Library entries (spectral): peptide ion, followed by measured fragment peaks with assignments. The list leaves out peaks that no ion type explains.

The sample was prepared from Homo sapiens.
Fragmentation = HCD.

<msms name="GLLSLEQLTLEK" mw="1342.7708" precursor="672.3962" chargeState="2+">
<mass>129.103 130.086 143.118 147.113 171.114 173.129 201.124 215.140 243.135 258.146 276.156 284.198 353.220 371.233 389.241 466.305 490.289 603.374 713.421 714.401 731.431 842.462 854.501 860.477 973.565 1042.583 1060.596 1173.676</mass>
<ab>10 9 43 19 40 14 31 4 3 16 11 22 36 21 30 13 52 20 4 8 26 12 4 77 38 8 100 18</ab>
<ion>"y1-18" "y1-17" "a2" "y1" "b2" "LS-28 internal" "LS internal" "LT internal" "LE internal" "y2-18" "y2" "b3" "b4-18" "b4" "y3" "b5-18" "y4" "y5" "y6-18" "y6-17" "y6" "y7-18" "b8" "y7" "y8" "y9-18" "y9" "y10"</ion>
</msms>
Estimated probability: 0.99

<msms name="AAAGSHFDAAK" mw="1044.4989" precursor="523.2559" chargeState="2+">
<mass>110.071 115.086 120.080 129.102 130.086 143.081 147.112 218.149 289.186 344.673 388.188 404.212 416.699 452.218 487.737 551.282 688.338 757.326 775.366 828.356 832.392 903.427</mass>
<ab>37 87 15 100 56 90 88 20 28 16 11 14 18 36 17 24 17 28 12 13 26 32</ab>
<ion>"H immonium" "a2" "F immonium" "y1-18" "y1-17" "b2" "y1" "y2" "y3" "y6(2+)" "y7(2+)" "y4" "y8(2+)" "y9(2+)" "y10(2+)" "y5" "y6" "b8" "y7" "b9" "y8" "y9"</ion>
</msms>
Estimated probability: 0.99

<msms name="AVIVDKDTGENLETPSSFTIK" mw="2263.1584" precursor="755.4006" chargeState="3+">
<mass>129.104 143.119 147.114 171.114 284.199 361.248 390.222 440.746 595.350 628.343 682.384 779.438 880.486 991.007 991.515 1009.530 1028.538 1047.552 1142.581</mass>
<ab>11 44 10 46 36 12 29 8 8 10 12 100 75 8 23 53 14 10 28</ab>
<ion>"y1-18" "a2" "y1" "b2" "b3" "y3" "y7(2+)" "y8(2+)" "y5" "b12(2+)" "y6" "y7" "y8" "y18(2+)" "y9-18" "y9" "b10" "y19(2+)" "b11"</ion>
</msms>
Estimated probability: 0.99

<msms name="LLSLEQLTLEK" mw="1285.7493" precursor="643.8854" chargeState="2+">
<mass>129.103 130.087 147.114 173.129 199.182 201.125 227.176 243.135 258.146 276.157 296.198 314.208 389.240 409.285 443.251 490.288 603.373 714.407 731.435 842.461 860.476 973.561 1060.593 1173.672</mass>
<ab>7 4 8 15 100 14 39 5 4 7 16 14 9 5 2 20 11 4 18 2 30 11 98 2</ab>
<ion>"y1-18" "y1-17" "y1" "LS-28 internal" "a2" "LS internal" "b2" "LE internal" "y2-18" "y2" "b3-18" "b3" "y3" "b4-18" "LSLE internal" "y4" "y5" "y6-17" "y6" "y7-18" "y7" "y8" "y9" "y10"</ion>
</msms>
Estimated probability: 0.99

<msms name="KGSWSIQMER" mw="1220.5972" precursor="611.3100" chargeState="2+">
<mass>175.118 186.124 435.201 563.259 602.299 602.795 676.341 763.374 949.455 1036.482 1075.506 1093.506</mass>
<ab>21 14 8 21 23 35 16 55 29 33 29 100</ab>
<ion>"y1" "b2" "y3" "y4" "precursor-18(2+)" "precursor-17(2+)" "y5" "y6" "y7" "y8" "y9-18" "y9"</ion>
</msms>
Estimated probability: 0.90

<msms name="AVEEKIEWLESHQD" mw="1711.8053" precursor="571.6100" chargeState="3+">
<mass>110.072 143.118 159.092 171.113 225.098 244.093 245.076 262.103 353.156 399.161 486.194 500.271 597.227 615.237 642.815 728.319 762.850 771.855 914.400 1025.434 1043.441 1156.523</mass>
<ab>12 100 19 34 13 13 11 13 8 20 26 14 8 40 10 26 20 16 23 7 26 14</ab>
<ion>"H immonium" "a2" "W immonium" "b2" "SH internal" "y2-18" "y2-17" "y2" "SHQ internal" "y3" "y4" "EEKI internal" "y5-18" "y5" "y10(2+)" "y6" "y12-18(2+)" "y12(2+)" "y7" "y8-18" "y8" "y9"</ion>
</msms>
Estimated probability: 0.99